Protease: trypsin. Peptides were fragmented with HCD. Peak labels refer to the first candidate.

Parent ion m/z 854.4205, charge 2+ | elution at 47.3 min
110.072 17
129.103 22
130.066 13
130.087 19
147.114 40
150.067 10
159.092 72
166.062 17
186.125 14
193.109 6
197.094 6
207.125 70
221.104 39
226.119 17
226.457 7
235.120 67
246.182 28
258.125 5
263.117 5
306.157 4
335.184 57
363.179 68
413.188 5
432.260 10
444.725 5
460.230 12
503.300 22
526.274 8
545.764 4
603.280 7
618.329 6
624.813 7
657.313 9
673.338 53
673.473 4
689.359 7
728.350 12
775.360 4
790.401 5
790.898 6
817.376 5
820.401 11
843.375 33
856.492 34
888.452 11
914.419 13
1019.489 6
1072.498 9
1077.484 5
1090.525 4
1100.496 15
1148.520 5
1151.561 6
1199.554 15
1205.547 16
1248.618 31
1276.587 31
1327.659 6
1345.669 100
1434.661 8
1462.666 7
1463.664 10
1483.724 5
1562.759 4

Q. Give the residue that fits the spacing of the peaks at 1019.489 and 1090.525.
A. Here the gap is 71.036, a match for alanine (A) with its residue mass of 71.037.

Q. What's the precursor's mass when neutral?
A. Applying (m/z − 1.00728) × 2 yields 1706.826 Da.

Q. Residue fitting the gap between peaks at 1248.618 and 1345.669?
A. A gap of 97.051 fits proline (P), residue mass 97.053.

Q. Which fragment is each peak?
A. y12 1345.669; imm. W 159.092; internal-PH-CO 207.125; b4 363.179; internal-PH 235.120; a4 335.184; y12²⁺ 673.338; y1 147.114; b13 1276.587; y11 1248.618; y2 246.182; y4 503.300; y1-H2O 129.103; y1-NH3 130.087; b3 226.119; imm. H 110.072; b12 1205.547; b5 460.230; y7 820.401; b9 888.452; y3 432.260; b14 13C 1463.664; internal-PPSMLM 657.313; internal-PPSML 526.274; b14 1462.666; y6 689.359; b12²⁺ 603.280; y11²⁺ 624.813; y5 618.329; y10 1151.561; b10 1019.489; y14²⁺ 13C 790.898; y12-H2O 1327.659; b9²⁺ 444.725; internal-AW 258.125; y14²⁺ 790.401; internal-PPSM 413.188; b11 1090.525; y14-NH3 1562.759; b11²⁺ 545.764; internal-APH 306.157; b8 775.360

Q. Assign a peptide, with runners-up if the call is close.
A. GAPHPPSMLMADAWVK
P(correct): 99%